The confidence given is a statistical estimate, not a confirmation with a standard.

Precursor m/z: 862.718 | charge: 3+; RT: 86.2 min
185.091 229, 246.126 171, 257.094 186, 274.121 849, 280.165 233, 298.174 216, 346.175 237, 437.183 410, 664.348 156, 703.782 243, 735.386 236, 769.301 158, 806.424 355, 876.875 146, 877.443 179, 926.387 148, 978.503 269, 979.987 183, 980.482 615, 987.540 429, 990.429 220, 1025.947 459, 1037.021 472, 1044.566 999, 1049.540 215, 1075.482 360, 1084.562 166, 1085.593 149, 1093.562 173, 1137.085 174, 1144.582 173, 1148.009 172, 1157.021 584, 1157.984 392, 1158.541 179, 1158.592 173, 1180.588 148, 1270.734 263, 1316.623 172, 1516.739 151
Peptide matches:
- LC[Carbamidomethyl]YVALDFEQEMATAAASTSLEK and a calcium ion in place of two protons (+37.947 Da), position not fixed by the fragments (0.40)
- anything else (0.60)
Precursor neutral mass: 2585.132 Da
Fragment assignments:
664.348,y6
735.386,y7 +A
806.424,y8 +A
978.503,y10 +TA
1049.540,y11 +A
1180.588,y12 +M
990.429,y18(2+)
1025.947,y19(2+) +A
1075.482,y20(2+) +V
1157.021,y21(2+) +Y
274.121,b2 +LC[Carbamidomethyl]
437.183,b3 +Y
1148.009,y21-H2O(2+)
246.126,a2

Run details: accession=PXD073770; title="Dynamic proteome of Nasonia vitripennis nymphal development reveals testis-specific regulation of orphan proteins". Species: Nasonia vitripennis. Cleaved with trypsin. Instrument: Q Exactive HF.